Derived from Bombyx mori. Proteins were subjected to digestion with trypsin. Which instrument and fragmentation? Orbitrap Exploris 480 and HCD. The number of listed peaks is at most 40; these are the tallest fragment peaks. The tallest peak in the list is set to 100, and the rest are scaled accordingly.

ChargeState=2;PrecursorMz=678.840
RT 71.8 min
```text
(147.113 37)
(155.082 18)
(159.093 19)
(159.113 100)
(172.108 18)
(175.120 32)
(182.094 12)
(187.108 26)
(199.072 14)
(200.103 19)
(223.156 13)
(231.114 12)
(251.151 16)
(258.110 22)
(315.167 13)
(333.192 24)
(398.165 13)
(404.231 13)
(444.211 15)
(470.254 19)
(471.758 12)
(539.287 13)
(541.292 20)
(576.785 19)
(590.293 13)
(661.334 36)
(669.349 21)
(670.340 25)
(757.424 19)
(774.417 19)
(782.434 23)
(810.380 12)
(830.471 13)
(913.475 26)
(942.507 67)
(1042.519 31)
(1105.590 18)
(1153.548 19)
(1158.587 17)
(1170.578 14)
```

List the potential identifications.
* SVQEMLQAHWK (0.99)

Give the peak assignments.
147.113 = y1, 159.093 = W immonium, 159.113 = a2, 172.108 = int QA-CO, 187.108 = b2, 200.103 = int QA, 258.110 = int QE, 315.167 = b3, 333.192 = y2, 444.211 = b4, 470.254 = y3, 541.292 = y4, 576.785 = y9-H2O²⁺, 669.349 = y5, 782.434 = y6, 913.475 = y7, 1042.519 = y8, 1153.548 = y9-NH3, 1170.578 = y9